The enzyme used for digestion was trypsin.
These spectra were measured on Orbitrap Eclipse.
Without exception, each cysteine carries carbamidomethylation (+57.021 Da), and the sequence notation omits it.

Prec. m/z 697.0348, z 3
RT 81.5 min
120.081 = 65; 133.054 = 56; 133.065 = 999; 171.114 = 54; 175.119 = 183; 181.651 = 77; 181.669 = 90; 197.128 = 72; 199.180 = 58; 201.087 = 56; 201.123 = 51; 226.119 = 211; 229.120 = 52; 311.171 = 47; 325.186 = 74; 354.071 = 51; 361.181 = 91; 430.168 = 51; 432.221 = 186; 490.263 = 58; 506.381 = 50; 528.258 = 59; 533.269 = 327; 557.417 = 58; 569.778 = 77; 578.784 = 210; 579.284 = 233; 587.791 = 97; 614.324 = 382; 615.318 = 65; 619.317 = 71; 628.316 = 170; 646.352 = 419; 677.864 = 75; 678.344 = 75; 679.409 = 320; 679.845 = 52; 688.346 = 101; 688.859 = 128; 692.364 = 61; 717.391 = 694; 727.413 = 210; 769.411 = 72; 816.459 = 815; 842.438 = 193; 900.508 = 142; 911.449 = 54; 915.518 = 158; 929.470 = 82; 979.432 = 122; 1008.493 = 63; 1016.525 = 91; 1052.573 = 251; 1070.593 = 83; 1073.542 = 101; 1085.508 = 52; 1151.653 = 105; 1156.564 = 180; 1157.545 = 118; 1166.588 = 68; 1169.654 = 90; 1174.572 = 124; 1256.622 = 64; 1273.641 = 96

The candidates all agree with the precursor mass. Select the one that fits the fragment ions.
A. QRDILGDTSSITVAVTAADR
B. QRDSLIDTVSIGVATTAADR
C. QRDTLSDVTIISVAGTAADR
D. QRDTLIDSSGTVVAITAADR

Option D, QRDTLIDSSGTVVAITAADR. Matched b and y ions per candidate: 6 for A, 6 for B, 5 for C and 14 for D.

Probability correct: 99%
Peak annotations:
- internal-VA, 171.11
- y1+, 175.12
- internal-TV, 201.12
- internal-ID, 229.12
- y3+, 361.18
- y4+, 432.22
- b10-H2O++, 528.26
- y5+, 533.27
- b11-H2O++, 578.78
- b11-H2O++ M+1, 579.28
- b11++, 587.79
- b5+, 614.32
- b12-H2O++, 628.32
- y6+, 646.35
- b13-NH3++, 678.34
- y7+, 717.39
- b6+, 727.41
- y8+, 816.46
- b7+, 842.44
- b8+, 929.47
- b11-H2O+, 1156.56
- b11-NH3+, 1157.55
- b11+, 1174.57
- b12-NH3+, 1256.62
- b12+, 1273.64